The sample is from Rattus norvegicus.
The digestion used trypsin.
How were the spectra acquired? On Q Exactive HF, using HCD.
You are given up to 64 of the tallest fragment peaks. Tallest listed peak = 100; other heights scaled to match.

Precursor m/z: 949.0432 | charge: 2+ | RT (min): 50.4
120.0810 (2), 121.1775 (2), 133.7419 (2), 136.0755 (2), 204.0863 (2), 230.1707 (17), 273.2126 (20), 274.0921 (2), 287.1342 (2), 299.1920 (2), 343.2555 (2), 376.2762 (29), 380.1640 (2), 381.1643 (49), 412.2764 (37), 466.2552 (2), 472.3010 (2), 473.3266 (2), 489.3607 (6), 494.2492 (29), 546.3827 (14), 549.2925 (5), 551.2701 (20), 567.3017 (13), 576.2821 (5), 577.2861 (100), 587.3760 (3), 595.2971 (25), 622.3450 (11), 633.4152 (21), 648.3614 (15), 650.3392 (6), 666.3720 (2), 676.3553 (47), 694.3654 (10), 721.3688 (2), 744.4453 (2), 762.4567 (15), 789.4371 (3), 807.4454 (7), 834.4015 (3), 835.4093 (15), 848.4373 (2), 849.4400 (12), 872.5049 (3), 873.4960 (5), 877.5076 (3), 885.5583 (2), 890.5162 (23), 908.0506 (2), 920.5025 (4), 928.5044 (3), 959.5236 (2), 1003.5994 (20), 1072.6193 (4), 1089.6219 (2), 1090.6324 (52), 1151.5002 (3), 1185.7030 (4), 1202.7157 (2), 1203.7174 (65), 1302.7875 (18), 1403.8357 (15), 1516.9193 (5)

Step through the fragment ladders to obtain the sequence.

Taking the precursor at m/z 949.0432 with its charge of 2+, we get a neutral mass of 1896.072 Da.

y ladder, starting at 19.018 for water plus a proton, read from the C-terminus:
y1 376.2762: +357.2584 = K(+229.16)
y2 489.3607: +113.0845 = L/I
y3 546.3827: +57.0220 = G
y4 633.4152: +87.0325 = S
y5 762.4567: +129.0415 = E
y6 890.5162: +128.0595 = Q
y7 1003.5994: +113.0832 = L/I
y8 1090.6324: +87.0330 = S
y9 1203.7174: +113.0850 = L/I
y10 1302.7875: +99.0701 = V
y11 1403.8357: +101.0482 = T
y12 1516.9193: +113.0836 = L/I
Step from the last y ion to MH+: 380.16 = C(+47.98) with the terminal +229.16

b ladder from the N-terminus, baseline proton = 1.007:
b1 381.1643: +380.1570 = C(+47.98) with the terminal +229.16
b2 494.2492: +113.0849 = L/I
b3 595.2971: +101.0479 = T
b4 694.3654: +99.0683 = V
b5 807.4454: +113.0800 = L/I

Spectrum assigned to (tmt)-C(triox)LTVLSLQESGLK(tmt) (calc. 1896.064 Da). Caveat: nothing in these steps tells L from I.

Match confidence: 0.90
What each peak is:
| m/z | ion |
|---|---|
| 376.28 | y1 |
| 489.36 | y2 |
| 546.38 | y3 |
| 633.42 | y4 |
| 762.46 | y5 |
| 890.52 | y6 |
| 1003.60 | y7 |
| 1090.63 | y8 |
| 1203.72 | y9 |
| 1302.79 | y10 |
| 1403.84 | y11 |
| 1516.92 | y12 |
| 381.16 | b1 |
| 494.25 | b2 |
| 595.30 | b3 |
| 694.37 | b4 |
| 807.45 | b5 |
| 744.45 | y5-H2O |
| 872.50 | y6-H2O |
| 873.50 | y6-NH3 |
| 1072.62 | y8-H2O |
| 1185.70 | y9-H2O |
| 577.29 | b3-H2O |
| 676.36 | b4-H2O |
| 789.44 | b5-H2O |
| 466.26 | a2 |
| 567.30 | a3 |
| 666.37 | a4 |
| 230.17 | whole tag |